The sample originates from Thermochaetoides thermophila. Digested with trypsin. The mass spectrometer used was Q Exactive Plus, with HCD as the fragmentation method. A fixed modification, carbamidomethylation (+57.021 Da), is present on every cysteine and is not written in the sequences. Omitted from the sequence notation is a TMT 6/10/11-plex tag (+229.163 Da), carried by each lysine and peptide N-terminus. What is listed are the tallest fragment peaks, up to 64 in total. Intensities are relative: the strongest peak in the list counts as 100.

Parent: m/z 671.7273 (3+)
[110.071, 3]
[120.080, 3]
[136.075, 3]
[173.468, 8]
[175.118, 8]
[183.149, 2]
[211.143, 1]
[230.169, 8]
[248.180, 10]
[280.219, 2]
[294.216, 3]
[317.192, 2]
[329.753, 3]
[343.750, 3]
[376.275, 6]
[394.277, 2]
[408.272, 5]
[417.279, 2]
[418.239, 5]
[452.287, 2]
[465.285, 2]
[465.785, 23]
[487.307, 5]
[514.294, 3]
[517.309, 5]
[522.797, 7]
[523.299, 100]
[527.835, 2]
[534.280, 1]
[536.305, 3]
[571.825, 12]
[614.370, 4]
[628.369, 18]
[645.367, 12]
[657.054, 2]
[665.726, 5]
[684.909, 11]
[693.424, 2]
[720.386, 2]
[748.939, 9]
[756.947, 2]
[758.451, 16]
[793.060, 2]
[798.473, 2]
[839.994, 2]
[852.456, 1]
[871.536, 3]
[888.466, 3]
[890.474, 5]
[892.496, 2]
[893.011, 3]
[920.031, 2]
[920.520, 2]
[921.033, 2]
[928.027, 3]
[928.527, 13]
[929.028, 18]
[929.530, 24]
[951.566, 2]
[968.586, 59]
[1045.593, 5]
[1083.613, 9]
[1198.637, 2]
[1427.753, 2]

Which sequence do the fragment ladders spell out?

The 3+ precursor at m/z 671.7273 corresponds to a neutral mass of 2012.160 Da.

In the y series, reading runs from the C-terminus and begins at water plus a proton (19.018):
y1 175.118: +156.100 = R
y3 317.192: +142.074 = a mass that would fit A + A
y4 418.239: +101.047 = T
y5 517.309: +99.070 = V
y6 645.367: +128.058 = Q
y7 758.451: +113.084 = L/I
y8 871.536: +113.085 = L/I
y9 968.586: +97.050 = P
y10 1083.613: +115.027 = D
y11 1198.637: +115.024 = D
From the last y ion to the whole peptide (MH+): 814.53 = a gap, left open

Putting the steps together: {814.53}DDPLLQVT{142.074}R. This is not a full sequence. Any L could be I.

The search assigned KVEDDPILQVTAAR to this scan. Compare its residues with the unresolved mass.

- [TMT6plex]-K[TMT6plex]VE: calculated 814.532, observed 814.53
- AA: calculated 142.074, observed 142.074
Calculated mass 2012.167 Da; observed 2012.160 Da.

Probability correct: 99%
Identified fragments:
175.12: y1
317.19: y3
418.24: y4
517.31: y5
645.37: y6
758.45: y7
871.54: y8
968.59: y9
1083.61: y10
1198.64: y11
294.22: b1^2+
343.75: b2^2+
408.27: b3^2+
465.79: b4^2+
1045.59: b5
523.30: b5^2+
571.83: b6^2+
628.37: b7^2+
684.91: b8^2+
748.94: b9^2+
798.47: b10^2+
920.03: b13^2+
951.57: y9-NH3
514.29: b5-H2O^2+
839.99: b11-H2O^2+
665.73: prec-H2O^3+
183.15: internal PI-CO
211.14: internal PI
452.29: internal PILQ
230.17: cleaved tag